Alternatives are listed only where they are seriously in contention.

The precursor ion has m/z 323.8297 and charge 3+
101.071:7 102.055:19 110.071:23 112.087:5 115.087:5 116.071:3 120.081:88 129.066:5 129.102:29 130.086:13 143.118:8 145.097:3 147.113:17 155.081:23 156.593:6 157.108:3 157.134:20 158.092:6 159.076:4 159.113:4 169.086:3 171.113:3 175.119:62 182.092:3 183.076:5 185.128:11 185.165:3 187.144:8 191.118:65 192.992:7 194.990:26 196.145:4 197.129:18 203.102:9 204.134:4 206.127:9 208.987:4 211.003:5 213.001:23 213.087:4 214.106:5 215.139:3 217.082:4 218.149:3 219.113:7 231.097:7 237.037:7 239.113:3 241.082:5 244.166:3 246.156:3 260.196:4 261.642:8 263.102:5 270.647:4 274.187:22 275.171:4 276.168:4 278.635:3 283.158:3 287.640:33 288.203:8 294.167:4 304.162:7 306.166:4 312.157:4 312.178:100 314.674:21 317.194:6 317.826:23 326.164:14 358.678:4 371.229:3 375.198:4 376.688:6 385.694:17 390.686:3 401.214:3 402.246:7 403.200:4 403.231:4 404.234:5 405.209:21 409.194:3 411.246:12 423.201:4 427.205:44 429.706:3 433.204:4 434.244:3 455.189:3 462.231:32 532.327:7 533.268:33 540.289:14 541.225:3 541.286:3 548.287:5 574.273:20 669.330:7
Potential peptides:
* QATELHDR | toss-up
* QATEEHVR | long shot
More than one peptide fits the precursor and some of the fragments.
Neutral mass: 968.467 Da
Ion assignments, assuming the first:
175.119,y_1
427.205,y_3
214.106,y_3 2+
540.289,y_4
270.647,y_4 2+
669.330,y_5
385.694,y_6 2+
157.108,y_1-H2O
158.092,y_1-NH3
409.194,y_3-H2O
261.642,y_4-H2O 2+
326.164,y_5-H2O 2+
376.688,y_6-H2O 2+
182.092,b_2-H2O
183.076,b_2-NH3
101.071,a_1
317.826,parent-H2O 3+
102.055,E immonium
110.071,H immonium
112.087,R-NH3 immonium

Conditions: Peptides were produced with trypsin as the protease. Fragmentation: HCD; instrument: Orbitrap Exploris 480.